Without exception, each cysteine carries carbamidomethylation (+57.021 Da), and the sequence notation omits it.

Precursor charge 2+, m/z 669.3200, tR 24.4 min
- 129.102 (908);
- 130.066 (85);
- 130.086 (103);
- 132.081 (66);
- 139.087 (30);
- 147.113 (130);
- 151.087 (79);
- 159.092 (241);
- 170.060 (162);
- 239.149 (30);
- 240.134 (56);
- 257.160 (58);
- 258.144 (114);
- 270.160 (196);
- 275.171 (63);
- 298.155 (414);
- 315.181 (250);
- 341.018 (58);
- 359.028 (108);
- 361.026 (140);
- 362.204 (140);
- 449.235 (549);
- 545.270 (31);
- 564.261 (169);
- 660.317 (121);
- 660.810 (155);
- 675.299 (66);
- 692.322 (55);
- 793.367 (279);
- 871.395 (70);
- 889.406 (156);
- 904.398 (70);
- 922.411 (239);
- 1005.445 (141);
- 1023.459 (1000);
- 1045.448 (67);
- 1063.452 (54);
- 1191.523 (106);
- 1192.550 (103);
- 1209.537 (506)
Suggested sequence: KWTETQDSSQK (99%)
Modified residues: none
Chemical formula: C56H88N16O22
Monoisotopic mass: 1336.6259 Da
Precursor error: -0.3 ppm
Bond coverage: 10 of 10
Organism: Homo sapiens
Assignments: 147.113 is y1 | 275.171 is y2 | 362.204 is y3 | 449.235 is y4 | 564.261 is y5 | 692.322 is y6 | 793.367 is y7 | 922.411 is y8 | 1023.459 is y9 | 1209.537 is y10 | 315.181 is b2 | 545.270 is b4 | 889.406 is b7 | 1191.523 is b10 | 129.102 is y1-H2O | 130.086 is y1-NH3 | 257.160 is y2-H2O | 258.144 is y2-NH3 | 675.299 is y6-NH3 | 904.398 is y8-H2O | 1005.445 is y9-H2O | 298.155 is b2-NH3 | 871.395 is b7-H2O | 1045.448 is b9-H2O | 660.317 is p-H2O^2 | 660.810 is p-NH3^2 | 159.092 is immonium W

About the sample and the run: The sample is from Homo sapiens. Peptides were generated by digestion with trypsin. Dissociation method: HCD.